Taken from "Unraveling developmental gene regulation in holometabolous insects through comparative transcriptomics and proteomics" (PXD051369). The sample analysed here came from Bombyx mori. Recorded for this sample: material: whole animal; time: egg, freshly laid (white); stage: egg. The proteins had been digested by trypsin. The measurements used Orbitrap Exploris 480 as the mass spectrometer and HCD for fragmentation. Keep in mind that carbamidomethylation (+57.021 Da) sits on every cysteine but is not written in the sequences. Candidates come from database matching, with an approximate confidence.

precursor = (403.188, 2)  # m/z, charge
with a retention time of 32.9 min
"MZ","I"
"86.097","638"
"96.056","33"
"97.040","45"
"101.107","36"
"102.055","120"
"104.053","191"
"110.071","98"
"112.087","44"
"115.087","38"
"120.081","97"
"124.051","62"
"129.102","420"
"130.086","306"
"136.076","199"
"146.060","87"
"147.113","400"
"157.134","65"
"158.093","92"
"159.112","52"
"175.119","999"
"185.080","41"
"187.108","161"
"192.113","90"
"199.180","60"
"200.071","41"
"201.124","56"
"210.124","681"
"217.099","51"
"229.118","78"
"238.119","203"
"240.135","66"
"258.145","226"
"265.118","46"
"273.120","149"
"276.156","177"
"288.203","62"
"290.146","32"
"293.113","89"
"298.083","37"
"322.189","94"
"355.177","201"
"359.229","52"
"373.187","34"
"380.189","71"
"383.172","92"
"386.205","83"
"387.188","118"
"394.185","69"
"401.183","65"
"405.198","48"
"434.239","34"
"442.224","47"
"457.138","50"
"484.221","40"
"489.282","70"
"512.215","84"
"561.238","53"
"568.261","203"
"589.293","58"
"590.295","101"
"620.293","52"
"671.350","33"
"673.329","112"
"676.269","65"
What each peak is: 147.113 = y1, 276.156 = y2, 405.198 = y3, 620.293 = y5, 273.120 = b3, 401.183 = b4, 129.102 = y1-18, 130.086 = y1-17, 258.145 = y2-18, 387.188 = y3-18, 383.172 = b4-18, 512.215 = b5-18, 158.093 = a2, 394.185 = precursor-18^2, 101.107 = imm(K), 102.055 = imm(E)
Possible peptides:
* ANSQEEK (very likely)
Mods: none
Elemental formula: C31H52N10O15
Calculated monoisotopic mass: 804.3614 Da
Share of listed intensity explained: 30%
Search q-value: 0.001
Protein: Inverted formin-2 (A0A8R2QTV6)
Species: Bombyx mori
Order not shown by the fragments: A1-N2